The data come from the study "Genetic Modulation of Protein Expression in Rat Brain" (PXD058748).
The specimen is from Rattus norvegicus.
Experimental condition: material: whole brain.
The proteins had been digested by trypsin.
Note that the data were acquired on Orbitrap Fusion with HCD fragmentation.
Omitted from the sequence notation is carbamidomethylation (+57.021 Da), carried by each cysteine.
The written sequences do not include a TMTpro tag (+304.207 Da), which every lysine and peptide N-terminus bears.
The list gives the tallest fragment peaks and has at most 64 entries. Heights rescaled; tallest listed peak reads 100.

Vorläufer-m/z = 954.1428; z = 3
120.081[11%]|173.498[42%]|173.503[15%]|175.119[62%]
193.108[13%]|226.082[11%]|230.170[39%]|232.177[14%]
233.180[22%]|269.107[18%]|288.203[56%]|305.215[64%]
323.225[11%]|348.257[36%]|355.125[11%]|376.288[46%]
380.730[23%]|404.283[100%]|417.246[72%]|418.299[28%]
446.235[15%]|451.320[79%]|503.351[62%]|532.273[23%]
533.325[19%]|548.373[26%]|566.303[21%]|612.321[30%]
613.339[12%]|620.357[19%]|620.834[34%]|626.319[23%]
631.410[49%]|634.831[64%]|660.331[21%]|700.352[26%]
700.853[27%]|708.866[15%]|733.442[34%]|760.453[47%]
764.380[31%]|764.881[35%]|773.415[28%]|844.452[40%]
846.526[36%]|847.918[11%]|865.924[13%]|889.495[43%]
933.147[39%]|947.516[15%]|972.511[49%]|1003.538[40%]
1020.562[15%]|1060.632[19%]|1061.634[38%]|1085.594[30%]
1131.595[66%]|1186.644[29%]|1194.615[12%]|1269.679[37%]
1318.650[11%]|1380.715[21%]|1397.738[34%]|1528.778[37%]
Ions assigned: 175.119 is y(1)+, 269.107 is internal-HM, 288.203 is y(2)+, 305.215 is tag ion, 376.288 is a(1)+, 404.283 is b(1)+, 417.246 is y(3)+, 503.351 is b(2)+, 532.273 is y(4)+, 626.319 is b(8)-NH3++, 631.410 is b(3)+, 634.831 is b(8)++, 660.331 is y(5)+, 700.352 is b(9)++, 700.853 is b(9)++ M+1, 760.453 is b(4)+, 764.380 is b(10)++, 764.881 is b(10)++ M+1, 773.415 is y(6)+, 844.452 is y(7)+, 889.495 is b(5)+, 972.511 is y(8)+, 1003.538 is b(6)+, 1085.594 is y(9)+, 1131.595 is b(7)+, 1186.644 is y(10)+, 1269.679 is y(11)-CH4SO+, 1397.738 is y(12)-CH4SO+, 1528.778 is y(13)-CH4SO+
Peptide candidates:
1. VVQEENQHMQM[Oxidation]TIQALQDELR (confidence 99%)
PTMs: oxidation on M11; Chemical formula: C113[13C]7H199N33[15N]2O41S2; Monoisotopic mass: 2859.4180 Da; Bond coverage: 20 of 20; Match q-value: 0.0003; From protein: ELKS/Rab6-interacting/CAST family member 1 (Erc1, Q811U3); Location: 217-237; Neutral mass: 2859.407 Da